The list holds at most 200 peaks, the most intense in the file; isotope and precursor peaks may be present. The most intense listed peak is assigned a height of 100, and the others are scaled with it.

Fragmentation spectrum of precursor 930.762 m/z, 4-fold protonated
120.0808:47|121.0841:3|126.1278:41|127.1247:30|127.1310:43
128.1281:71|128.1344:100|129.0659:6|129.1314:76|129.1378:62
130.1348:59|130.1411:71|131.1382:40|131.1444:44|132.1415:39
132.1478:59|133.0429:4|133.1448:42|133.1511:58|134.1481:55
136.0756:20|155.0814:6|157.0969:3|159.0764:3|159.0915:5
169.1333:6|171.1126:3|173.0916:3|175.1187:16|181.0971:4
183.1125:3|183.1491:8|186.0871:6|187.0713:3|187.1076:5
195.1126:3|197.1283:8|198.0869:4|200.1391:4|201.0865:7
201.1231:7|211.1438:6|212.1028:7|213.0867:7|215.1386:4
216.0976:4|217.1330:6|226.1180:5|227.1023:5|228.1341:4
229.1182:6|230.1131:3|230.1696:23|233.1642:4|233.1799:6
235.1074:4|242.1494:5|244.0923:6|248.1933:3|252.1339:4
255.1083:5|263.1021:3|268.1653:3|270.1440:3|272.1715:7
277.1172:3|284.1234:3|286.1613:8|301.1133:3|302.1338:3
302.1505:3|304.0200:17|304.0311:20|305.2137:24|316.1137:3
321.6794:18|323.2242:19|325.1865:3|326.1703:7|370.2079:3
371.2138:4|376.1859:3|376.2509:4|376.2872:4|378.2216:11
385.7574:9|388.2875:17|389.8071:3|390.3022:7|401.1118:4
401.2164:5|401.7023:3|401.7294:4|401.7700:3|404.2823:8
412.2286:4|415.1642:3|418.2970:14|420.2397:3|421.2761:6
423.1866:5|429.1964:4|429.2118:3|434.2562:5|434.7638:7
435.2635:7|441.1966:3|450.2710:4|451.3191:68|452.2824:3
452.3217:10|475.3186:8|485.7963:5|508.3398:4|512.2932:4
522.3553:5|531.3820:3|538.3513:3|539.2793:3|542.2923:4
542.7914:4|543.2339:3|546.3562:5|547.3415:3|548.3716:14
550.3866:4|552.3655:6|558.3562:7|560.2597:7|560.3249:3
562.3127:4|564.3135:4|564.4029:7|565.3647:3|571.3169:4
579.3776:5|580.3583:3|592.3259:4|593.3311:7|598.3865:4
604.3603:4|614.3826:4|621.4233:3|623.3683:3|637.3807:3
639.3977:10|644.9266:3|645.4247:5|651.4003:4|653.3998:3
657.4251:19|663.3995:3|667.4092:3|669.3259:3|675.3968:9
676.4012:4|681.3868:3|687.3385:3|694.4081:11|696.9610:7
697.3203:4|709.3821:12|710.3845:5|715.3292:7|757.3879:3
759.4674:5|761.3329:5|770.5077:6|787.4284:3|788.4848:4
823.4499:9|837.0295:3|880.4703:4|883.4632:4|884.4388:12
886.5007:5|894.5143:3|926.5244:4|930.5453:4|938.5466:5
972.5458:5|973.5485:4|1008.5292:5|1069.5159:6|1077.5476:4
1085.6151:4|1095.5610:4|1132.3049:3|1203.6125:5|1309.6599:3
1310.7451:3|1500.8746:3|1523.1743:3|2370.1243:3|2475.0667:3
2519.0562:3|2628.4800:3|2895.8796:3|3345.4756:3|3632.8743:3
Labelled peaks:
ion	m/z
Imm-F	120.08
Imm-F isotope	121.08
reporter	126.13
reporter	127.12
reporter	127.13
reporter	128.13
reporter	128.13
reporter	129.13
reporter	129.14
reporter	130.13
reporter	130.14
reporter	131.14
reporter	131.14
reporter	132.14
reporter	132.15
reporter	133.14
reporter	133.15
reporter	134.15
internal SVD-18	284.12
internal SVD	302.13
whole tag	305.21
a1	390.30
b1	418.30
y5^2+	434.26
y1	451.32
y1 isotope	452.32
b2	547.34
y2	552.37
y3	639.40
b3	694.41
b4	823.45
b5	880.47
internal PNK[+304.2071]QN	886.50
y6	938.55
b6	1008.53
b7-18	1077.55
b7	1095.56
b9	1309.66
First choice: [+304.2071]-IEFEGQSVDFVDPNK[+304.2071]QNLIAEVSTK[+304.2071], probability 90%
Mods: a TMTpro tag on the N-terminus, a TMTpro tag on K15 and a TMTpro tag on K25 | Elemental formula: C148[13C]21H270N34[15N]6O52 | Bonds covered: 13 of 24 | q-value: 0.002 | Source protein: Carbamoyl-phosphate synthase [ammonia], mitochondrial (Cps1, P07756) | Location: 183-207 | Species: Rattus norvegicus | Neutral mass: 3719.019 Da | Residues whose order the peaks leave open: V8-D9, F10-I19, E21-V22

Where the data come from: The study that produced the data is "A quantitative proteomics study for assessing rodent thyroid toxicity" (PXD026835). Organism(s): Rattus norvegicus. Male Wistar rats were fed the direct thyroid toxicant propylthiouracil or the indirect toxicant phenytoin at two doses for 2 or 4 weeks, or 4 weeks plus 2 weeks recovery, with vehicle-diet controls, to study thyroid toxicity by multi-omics. Liver and thyroid proteomes were measured in TMTpro 16-plex mixes, each combining treatment groups, controls and a pooled reference. The runs here are the two fractions of one liver TMT mix. Sample details: strain: Wistar (RjHan:WI), male; material: liver; fraction: 2. Enzyme used for proteolysis: trypsin. Instrument: Q Exactive HF (fragmentation by HCD).